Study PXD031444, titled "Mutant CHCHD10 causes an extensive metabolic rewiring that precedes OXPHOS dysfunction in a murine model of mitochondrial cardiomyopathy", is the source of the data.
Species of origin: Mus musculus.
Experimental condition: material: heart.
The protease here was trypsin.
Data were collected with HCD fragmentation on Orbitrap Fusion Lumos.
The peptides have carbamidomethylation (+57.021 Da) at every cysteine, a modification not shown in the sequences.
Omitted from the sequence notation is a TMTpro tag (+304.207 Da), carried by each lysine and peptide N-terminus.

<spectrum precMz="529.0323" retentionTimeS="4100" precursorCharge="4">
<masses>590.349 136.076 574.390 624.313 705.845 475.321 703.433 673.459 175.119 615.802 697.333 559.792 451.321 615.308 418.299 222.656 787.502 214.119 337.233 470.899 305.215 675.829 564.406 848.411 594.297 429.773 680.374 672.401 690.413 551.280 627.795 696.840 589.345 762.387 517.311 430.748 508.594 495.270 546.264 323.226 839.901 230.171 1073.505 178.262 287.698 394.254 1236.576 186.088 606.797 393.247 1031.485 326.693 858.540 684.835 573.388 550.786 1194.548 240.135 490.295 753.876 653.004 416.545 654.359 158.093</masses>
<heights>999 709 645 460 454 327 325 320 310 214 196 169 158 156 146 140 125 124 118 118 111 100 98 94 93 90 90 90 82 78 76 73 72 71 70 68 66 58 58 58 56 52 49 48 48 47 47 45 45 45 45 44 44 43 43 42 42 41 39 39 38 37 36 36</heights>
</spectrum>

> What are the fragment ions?
136.08	Imm-Y
158.09	y1-NH3
175.12	y1
222.66	y3²⁺
305.22	tag ion
416.55	y9³⁺
418.30	b1
430.75	y6²⁺
470.90	y10³⁺
475.32	b2
495.27	y7²⁺
508.59	y11³⁺
550.79	y8-H2O²⁺
551.28	y8-NH3²⁺
559.79	y8²⁺
590.35	b3
615.31	y9-H2O²⁺
615.80	y9-NH3²⁺
624.31	y9²⁺
696.84	y10-H2O²⁺
697.33	y10-NH3²⁺
703.43	b4
705.85	y10²⁺
753.88	y11-NH3²⁺
762.39	y11²⁺
839.90	y13-NH3²⁺
848.41	y13²⁺

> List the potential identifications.
LGDLYEEEMRELRR
Assignment confidence: very high, 99%

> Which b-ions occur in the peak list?
b1, b2, b3 and b4.

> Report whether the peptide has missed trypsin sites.
The missed-cleavage count is 2, with no cut after R10 and R13.